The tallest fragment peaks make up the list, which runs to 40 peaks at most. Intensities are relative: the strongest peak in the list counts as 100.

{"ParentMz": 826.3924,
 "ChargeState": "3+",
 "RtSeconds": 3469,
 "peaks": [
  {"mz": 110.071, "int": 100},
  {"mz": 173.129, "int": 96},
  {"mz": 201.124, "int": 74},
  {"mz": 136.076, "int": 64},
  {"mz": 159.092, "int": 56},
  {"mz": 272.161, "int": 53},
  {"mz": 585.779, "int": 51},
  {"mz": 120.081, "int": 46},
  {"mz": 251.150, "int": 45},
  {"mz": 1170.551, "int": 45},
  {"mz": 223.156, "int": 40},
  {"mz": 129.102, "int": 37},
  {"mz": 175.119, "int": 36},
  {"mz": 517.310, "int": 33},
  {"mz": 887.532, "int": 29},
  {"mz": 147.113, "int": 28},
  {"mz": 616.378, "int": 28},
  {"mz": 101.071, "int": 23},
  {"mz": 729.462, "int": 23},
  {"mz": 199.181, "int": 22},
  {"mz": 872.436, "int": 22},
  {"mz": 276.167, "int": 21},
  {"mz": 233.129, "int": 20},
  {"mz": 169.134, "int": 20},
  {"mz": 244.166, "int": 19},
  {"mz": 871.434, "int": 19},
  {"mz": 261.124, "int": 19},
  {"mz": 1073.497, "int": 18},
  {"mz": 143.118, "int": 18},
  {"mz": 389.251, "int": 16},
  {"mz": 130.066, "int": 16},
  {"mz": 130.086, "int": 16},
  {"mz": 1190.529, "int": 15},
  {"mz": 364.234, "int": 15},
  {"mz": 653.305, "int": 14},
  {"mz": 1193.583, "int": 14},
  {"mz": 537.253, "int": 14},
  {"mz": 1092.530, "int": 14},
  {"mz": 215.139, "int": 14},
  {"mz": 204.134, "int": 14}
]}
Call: WESHIYAGYTVPPYYDSMIGK (0.90)
Mods: none
Elemental formula: C117H161N25O33S
Error: +5.8 ppm
Matched intensity: 37%
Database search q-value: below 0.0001
Residues whose order the peaks leave open: W1-I5, Y6-V11, P13-I19
Marked peaks: 110.071 -> immonium H, 129.102 -> y1-18, 130.086 -> y1-17, 136.076 -> immonium Y, 147.113 -> y1, 159.092 -> immonium W, 204.134 -> y2, 537.253 -> y9^2, 585.779 -> y10^2, 653.305 -> b5, 1073.497 -> y9, 1170.551 -> y10, 1190.529 -> b10-18
Probably co-isolated: TVAVTEQTIDWNNNGTLVQITR, 3+, precursor 825.10. Ions: 175.119 -> y1, 201.124 -> b2, 272.161 -> b3, 276.167 -> y2, 389.251 -> y3, 517.310 -> y4, 616.378 -> y5, 729.462 -> y6, 887.532 -> y8

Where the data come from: Proteins were subjected to digestion with trypsin. Which fragmentation method? HCD.